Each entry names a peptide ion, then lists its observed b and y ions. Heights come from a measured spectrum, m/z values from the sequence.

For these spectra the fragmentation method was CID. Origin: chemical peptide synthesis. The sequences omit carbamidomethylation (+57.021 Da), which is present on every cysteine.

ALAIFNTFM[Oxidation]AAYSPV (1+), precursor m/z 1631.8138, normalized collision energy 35
mz[536.27] = 1 "y5"; mz[754.34] = 5 "y7"; mz[878.48] = 2 "b8"; mz[901.41] = 3 "y8"; mz[1002.46] = 1 "y9"; mz[1025.51] = 6 "b9"; mz[1096.55] = 11 "b10"; mz[1116.50] = 1 "y10";
mz[1167.59] = 32 "b11"; mz[1263.57] = 1 "y11"; mz[1330.65] = 51 "b12"; mz[1376.66] = 1 "y12"; mz[1417.68] = 100 "b13"; mz[1447.69] = 1 "y13"; mz[1514.73] = 1 "b14"

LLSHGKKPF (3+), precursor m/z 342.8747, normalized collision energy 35
mz[166.09] = 1 "y1"; mz[196.12] = 1 "y3 2+"; mz[226.14] = 1 "b4 2+"; mz[227.18] = 8 "b2"; mz[254.65] = 1 "b5 2+"; mz[260.17] = 1 "y4 2+"; mz[263.14] = 1 "y2"; mz[288.68] = 1 "y5 2+";
mz[314.21] = 1 "b3"; mz[357.21] = 3 "y6 2+"; mz[382.74] = 1 "b7 2+"; mz[391.23] = 1 "y3"; mz[400.72] = 100 "y7 2+"; mz[431.27] = 1 "b8 2+"; mz[451.27] = 1 "b4"; mz[457.27] = 48 "y8 2+";
mz[508.29] = 1 "b5"; mz[519.33] = 1 "y4"; mz[576.35] = 1 "y5"; mz[636.38] = 1 "b6"; mz[713.41] = 1 "y6"; mz[764.48] = 1 "b7"

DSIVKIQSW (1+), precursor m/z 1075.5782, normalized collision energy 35
mz[316.15] = 6 "b3"; mz[415.22] = 25 "b4"; mz[420.19] = 2 "y3"; mz[533.27] = 2 "y4"; mz[543.31] = 13 "b5"; mz[656.40] = 100 "b6"; mz[661.37] = 38 "y5"; mz[760.44] = 21 "y6";
mz[784.46] = 60 "b7"; mz[871.49] = 54 "b8"; mz[873.52] = 5 "y7"; mz[960.55] = 41 "y8"

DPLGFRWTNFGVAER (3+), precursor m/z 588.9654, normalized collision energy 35
mz[175.12] = 1 "y1"; mz[188.10] = 1 "y3 2+"; mz[213.09] = 4 "b2"; mz[237.64] = 1 "y4 2+"; mz[266.15] = 1 "y5 2+"; mz[304.16] = 2 "y2"; mz[326.17] = 15 "b3"; mz[339.68] = 4 "y6 2+";
mz[343.68] = 1 "b6 2+"; mz[375.20] = 16 "y3"; mz[383.19] = 8 "b4"; mz[396.70] = 2 "y7 2+"; mz[436.72] = 1 "b7 2+"; mz[447.23] = 2 "y8 2+"; mz[474.27] = 9 "y4"; mz[487.25] = 8 "b8 2+";
mz[530.26] = 6 "b5"; mz[531.29] = 37 "y5"; mz[540.27] = 2 "y9 2+"; mz[544.27] = 6 "b9 2+"; mz[617.80] = 15 "b10 2+"; mz[618.32] = 33 "y10 2+"; mz[646.31] = 6 "b11 2+"; mz[678.36] = 15 "y6";
mz[686.36] = 3 "b6"; mz[691.85] = 24 "y11 2+"; mz[695.85] = 5 "b12 2+"; mz[720.36] = 100 "y12 2+"; mz[731.37] = 3 "b13 2+"; mz[776.90] = 26 "y13 2+"; mz[792.40] = 10 "y7"; mz[795.89] = 1 "b14 2+";
mz[825.43] = 1 "y14 2+"; mz[872.44] = 2 "b7"; mz[893.45] = 2 "y8"; mz[973.49] = 3 "b8"; mz[1079.53] = 1 "y9"; mz[1087.53] = 4 "b9"; mz[1234.60] = 1 "b10"; mz[1235.63] = 1 "y10";
mz[1291.62] = 1 "b11"; mz[1390.69] = 1 "b12"

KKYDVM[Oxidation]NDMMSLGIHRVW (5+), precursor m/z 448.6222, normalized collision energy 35
mz[129.10] = 1 "b2 2+"; mz[140.76] = 1 "b3 3+"; mz[179.10] = 1 "b4 3+"; mz[205.10] = 7 "y1"; mz[212.12] = 1 "b5 3+"; mz[237.47] = 1 "y5 3+"; mz[256.48] = 1 "y6 3+"; mz[257.20] = 1 "b2";
mz[261.14] = 1 "b6 3+"; mz[268.15] = 1 "b4 2+"; mz[294.18] = 1 "y7 3+"; mz[299.15] = 1 "b7 3+"; mz[299.17] = 1 "y4 2+"; mz[304.17] = 1 "y2"; mz[317.68] = 2 "b5 2+"; mz[323.19] = 5 "y8 3+";
mz[337.49] = 25 "b8 3+"; mz[366.87] = 17 "y9 3+"; mz[381.17] = 3 "b9 3+"; mz[384.22] = 5 "y6 2+"; mz[391.20] = 1 "b6 2+"; mz[410.55] = 4 "y10 3+"; mz[420.26] = 3 "b3"; mz[424.85] = 4 "b10 3+";
mz[440.76] = 6 "y7 2+"; mz[448.22] = 1 "b7 2+"; mz[448.89] = 1 "y11 3+"; mz[460.27] = 1 "y3"; mz[484.28] = 100 "y8 2+"; mz[486.90] = 1 "y12 3+"; mz[491.56] = 2 "b12 3+"; mz[505.73] = 64 "b8 2+";
mz[510.56] = 2 "b13 3+"; mz[535.29] = 2 "b4"; mz[535.92] = 2 "y13 3+"; mz[548.26] = 2 "b14 3+"; mz[549.80] = 66 "y9 2+"; mz[568.94] = 5 "y14 3+"; mz[571.25] = 85 "b9 2+"; mz[597.33] = 2 "y4";
mz[607.28] = 4 "y15 3+"; mz[615.32] = 11 "y10 2+"; mz[634.36] = 2 "b5"; mz[636.77] = 5 "b10 2+"; mz[645.98] = 1 "b16 3+"; mz[661.64] = 1 "y16 3+"; mz[672.83] = 1 "y11 2+"; mz[680.29] = 1 "b11 2+";
mz[704.33] = 1 "y17 3+"; mz[710.41] = 1 "y5"; mz[729.85] = 1 "y12 2+"; mz[736.83] = 1 "b12 2+"; mz[765.34] = 1 "b13 2+"; mz[767.43] = 1 "y6"; mz[781.39] = 1 "b6"; mz[803.37] = 1 "y13 2+";
mz[821.89] = 1 "b14 2+"; mz[880.52] = 1 "y7"; mz[890.41] = 1 "b15 2+"; mz[895.43] = 1 "b7"; mz[910.42] = 1 "y15 2+"; mz[967.55] = 1 "y8"; mz[968.47] = 1 "b16 2+"; mz[1010.46] = 1 "b8";
mz[1018.00] = 1 "b17 2+"

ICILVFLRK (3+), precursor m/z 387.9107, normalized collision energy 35
mz[147.11] = 4 "y1"; mz[152.11] = 1 "y2 2+"; mz[274.12] = 20 "b2"; mz[282.19] = 9 "y4 2+"; mz[303.21] = 5 "y2"; mz[331.72] = 38 "y5 2+"; mz[387.21] = 1 "b3"; mz[388.26] = 2 "y6 2+";
mz[416.30] = 6 "y3"; mz[444.81] = 68 "y7 2+"; mz[500.29] = 8 "b4"; mz[508.31] = 4 "b8 2+"; mz[524.82] = 100 "y8 2+"; mz[563.37] = 10 "y4"; mz[599.36] = 4 "b5"; mz[662.43] = 6 "y5";
mz[746.43] = 1 "b6"; mz[775.52] = 2 "y6"; mz[859.51] = 1 "b7"

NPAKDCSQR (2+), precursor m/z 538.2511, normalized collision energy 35
mz[175.12] = 3 "y1"; mz[206.12] = 1 "b4 2+"; mz[212.10] = 19 "b2"; mz[275.62] = 1 "y4 2+"; mz[283.14] = 16 "b3"; mz[303.18] = 4 "y2"; mz[343.65] = 1 "b6 2+"; mz[387.17] = 1 "b7 2+";
mz[390.21] = 7 "y3"; mz[397.18] = 16 "y6 2+"; mz[411.24] = 10 "b4"; mz[432.70] = 43 "y7 2+"; mz[451.20] = 2 "b8 2+"; mz[481.23] = 100 "y8 2+"; mz[526.26] = 17 "b5"; mz[550.24] = 36 "y4";
mz[665.27] = 89 "y5"; mz[686.29] = 4 "b6"; mz[773.32] = 1 "b7"; mz[793.36] = 66 "y6"; mz[864.40] = 14 "y7"; mz[901.38] = 3 "b8"; mz[961.45] = 1 "y8"

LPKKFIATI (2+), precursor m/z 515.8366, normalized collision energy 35
mz[211.14] = 3 "b2"; mz[233.15] = 12 "y2"; mz[234.17] = 1 "b4 2+"; mz[304.19] = 2 "y3"; mz[307.70] = 1 "b5 2+"; mz[339.24] = 3 "b3"; mz[364.25] = 1 "b6 2+"; mz[399.77] = 4 "b7 2+";
mz[410.77] = 22 "y7 2+"; mz[417.27] = 1 "y4"; mz[450.29] = 36 "b8 2+"; mz[459.29] = 100 "y8 2+"; mz[467.33] = 3 "b4"; mz[564.34] = 1 "y5"; mz[614.40] = 2 "b5"; mz[692.43] = 7 "y6";
mz[727.49] = 9 "b6"; mz[798.52] = 18 "b7"; mz[820.53] = 12 "y7"; mz[899.57] = 6 "b8"; mz[917.58] = 6 "y8"

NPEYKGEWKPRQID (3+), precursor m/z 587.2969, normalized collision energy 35
mz[212.10] = 2 "b2"; mz[247.13] = 4 "y2"; mz[266.15] = 1 "y4 2+"; mz[314.67] = 8 "y5 2+"; mz[341.15] = 4 "b3"; mz[345.17] = 1 "b6 2+"; mz[375.19] = 1 "y3"; mz[378.72] = 5 "y6 2+";
mz[471.76] = 53 "y7 2+"; mz[504.21] = 4 "b4"; mz[531.29] = 7 "y4"; mz[536.28] = 3 "y8 2+"; mz[564.79] = 19 "y9 2+"; mz[566.77] = 53 "b9 2+"; mz[615.30] = 2 "b10 2+"; mz[628.34] = 100 "y5";
mz[632.30] = 2 "b5"; mz[689.33] = 1 "b6"; mz[693.35] = 1 "b11 2+"; mz[710.37] = 68 "y11 2+"; mz[756.44] = 7 "y6"; mz[757.38] = 9 "b12 2+"; mz[774.89] = 39 "y12 2+"; mz[813.92] = 8 "b13 2+";
mz[818.37] = 19 "b7"; mz[823.42] = 31 "y13 2+"; mz[942.52] = 26 "y7"; mz[1004.45] = 6 "b8"; mz[1071.56] = 1 "y8"; mz[1128.58] = 1 "y9"; mz[1132.54] = 1 "b9"; mz[1385.70] = 1 "b11"

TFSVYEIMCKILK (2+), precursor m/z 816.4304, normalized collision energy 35
mz[249.12] = 9 "b2"; mz[260.20] = 12 "y2"; mz[336.16] = 8 "b3"; mz[373.28] = 20 "y3"; mz[396.73] = 2 "y6 2+"; mz[435.22] = 5 "b4"; mz[501.38] = 18 "y4"; mz[598.29] = 11 "b5";
mz[599.32] = 17 "y9 2+"; mz[630.29] = 2 "b10 2+"; mz[661.41] = 44 "y5"; mz[686.84] = 7 "b11 2+"; mz[692.37] = 87 "y11 2+"; mz[727.33] = 19 "b6"; mz[765.91] = 1 "y12 2+"; mz[792.45] = 71 "y6";
mz[840.41] = 9 "b7"; mz[905.53] = 63 "y7"; mz[971.45] = 5 "b8"; mz[1034.57] = 83 "y8"; mz[1131.48] = 3 "b9"; mz[1197.64] = 100 "y9"; mz[1259.58] = 13 "b10"; mz[1296.71] = 13 "y10";
mz[1372.66] = 37 "b11"; mz[1383.74] = 24 "y11"; mz[1485.75] = 26 "b12"

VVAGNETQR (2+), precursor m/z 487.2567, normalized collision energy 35
mz[175.12] = 4 "y1"; mz[199.14] = 24 "b2"; mz[267.14] = 1 "y4 2+"; mz[270.18] = 6 "b3"; mz[303.18] = 4 "y2"; mz[324.16] = 4 "y5 2+"; mz[327.20] = 2 "b4"; mz[388.19] = 23 "y7 2+";
mz[404.23] = 10 "y3"; mz[437.72] = 8 "y8 2+"; mz[441.25] = 9 "b5"; mz[533.27] = 4 "y4"; mz[570.29] = 7 "b6"; mz[647.31] = 2 "y5"; mz[671.34] = 1 "b7"; mz[704.33] = 23 "y6";
mz[775.37] = 100 "y7"; mz[799.39] = 2 "b8"

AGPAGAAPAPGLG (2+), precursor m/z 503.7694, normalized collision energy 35
mz[189.12] = 2 "y2"; mz[226.12] = 1 "b3"; mz[246.14] = 1 "y3"; mz[297.16] = 3 "b4"; mz[343.20] = 100 "y4"; mz[354.18] = 1 "b5"; mz[414.23] = 4 "y5"; mz[425.21] = 74 "b6";
mz[496.25] = 24 "b7"; mz[511.29] = 25 "y6"; mz[582.32] = 68 "y7"; mz[593.30] = 2 "b8"; mz[653.36] = 1 "y8"; mz[664.34] = 88 "b9"; mz[710.38] = 6 "y9"; mz[761.39] = 3 "b10";
mz[781.42] = 1 "y10"; mz[818.42] = 13 "b11"; mz[878.47] = 1 "y11"; mz[931.50] = 1 "b12"; mz[935.49] = 1 "y12"

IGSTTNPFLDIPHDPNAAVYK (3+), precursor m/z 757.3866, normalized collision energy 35
mz[258.14] = 1 "b3"; mz[310.18] = 2 "y2"; mz[333.18] = 1 "y6 2+"; mz[359.19] = 1 "b4"; mz[381.71] = 1 "y7 2+"; mz[409.24] = 1 "y3"; mz[439.22] = 2 "y8 2+"; mz[460.24] = 1 "b5";
mz[480.28] = 2 "y4"; mz[507.75] = 10 "y9 2+"; mz[556.28] = 19 "y10 2+"; mz[574.28] = 6 "b6"; mz[612.82] = 45 "y11 2+"; mz[665.36] = 6 "y6"; mz[670.34] = 13 "y12 2+"; mz[671.34] = 5 "b7";
mz[697.36] = 1 "b13 2+"; mz[726.88] = 9 "y13 2+"; mz[762.41] = 7 "y7"; mz[800.41] = 8 "y14 2+"; mz[818.40] = 1 "b8"; mz[848.94] = 100 "y15 2+"; mz[860.42] = 1 "b16 2+"; mz[877.44] = 7 "y8";
mz[905.96] = 51 "y16 2+"; mz[931.46] = 3 "b18 2+"; mz[931.49] = 3 "b9"; mz[956.48] = 44 "y17 2+"; mz[980.99] = 2 "b19 2+"; mz[1007.01] = 19 "y18 2+"; mz[1014.50] = 7 "y9"; mz[1046.52] = 13 "b10";
mz[1050.52] = 30 "y19 2+"; mz[1062.52] = 2 "b20 2+"; mz[1079.03] = 32 "y20 2+"; mz[1111.55] = 14 "y10"; mz[1159.60] = 3 "b11"; mz[1224.64] = 1 "y11"; mz[1339.66] = 1 "y12"; mz[1599.82] = 1 "y14";
mz[1696.87] = 1 "y15"